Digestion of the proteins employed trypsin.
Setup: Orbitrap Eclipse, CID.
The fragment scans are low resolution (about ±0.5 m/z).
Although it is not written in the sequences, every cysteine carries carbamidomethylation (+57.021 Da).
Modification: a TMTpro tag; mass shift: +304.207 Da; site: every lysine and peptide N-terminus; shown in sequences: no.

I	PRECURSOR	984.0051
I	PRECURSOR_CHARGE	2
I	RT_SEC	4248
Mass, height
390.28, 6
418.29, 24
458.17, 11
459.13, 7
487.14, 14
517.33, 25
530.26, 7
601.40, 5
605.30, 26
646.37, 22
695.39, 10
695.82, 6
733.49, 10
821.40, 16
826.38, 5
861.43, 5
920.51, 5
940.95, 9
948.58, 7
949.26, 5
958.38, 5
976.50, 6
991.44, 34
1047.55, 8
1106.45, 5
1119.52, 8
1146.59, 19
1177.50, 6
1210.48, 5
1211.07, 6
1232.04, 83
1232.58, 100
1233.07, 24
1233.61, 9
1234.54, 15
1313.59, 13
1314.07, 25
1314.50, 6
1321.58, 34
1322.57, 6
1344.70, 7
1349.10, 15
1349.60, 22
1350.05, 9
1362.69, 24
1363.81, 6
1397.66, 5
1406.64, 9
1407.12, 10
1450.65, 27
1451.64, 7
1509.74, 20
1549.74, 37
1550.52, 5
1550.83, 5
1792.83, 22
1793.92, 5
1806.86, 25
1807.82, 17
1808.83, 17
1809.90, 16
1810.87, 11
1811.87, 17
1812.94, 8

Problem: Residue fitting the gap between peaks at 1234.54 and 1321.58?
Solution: Observed difference: 87.04. Matching residue: serine (S). Residue mass: 87.03.

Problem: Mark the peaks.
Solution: 458.17 y4; 605.30 y5 +F; 821.40 y7 +SE; 920.51 y8 +V; 991.44 y9 +A; 1106.45 y10 +D; 1177.50 y11 +A; 1234.54 y12 +G; 1321.58 y13 +S; 1450.65 y14 +E; 1549.74 y15 +V; 418.29 b1 +L; 517.33 b2 +V; 646.37 b3 +E; 733.49 b4 +S; 861.43 b6 +GA; 976.50 b7 +D; 1047.55 b8 +A; 1146.59 b9 +V; 1362.69 b11 +SE; 1509.74 b12 +F; 1792.83 b15 +PAD; 958.38 b7-H2O; 1344.70 b11-H2O; 390.28 a1; 948.58 a7; 1322.57 y13 isotope; 1363.81 b11 isotope; 1451.64 y14 isotope; 1793.92 b15 isotope

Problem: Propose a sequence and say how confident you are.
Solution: LVESGADAVSEFPADR
ID confidence: near certain

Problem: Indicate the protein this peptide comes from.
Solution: Malonyl CoA-acyl carrier protein transacylase (KY5_7336, A0A291QLK1), residues 3267 to 3282.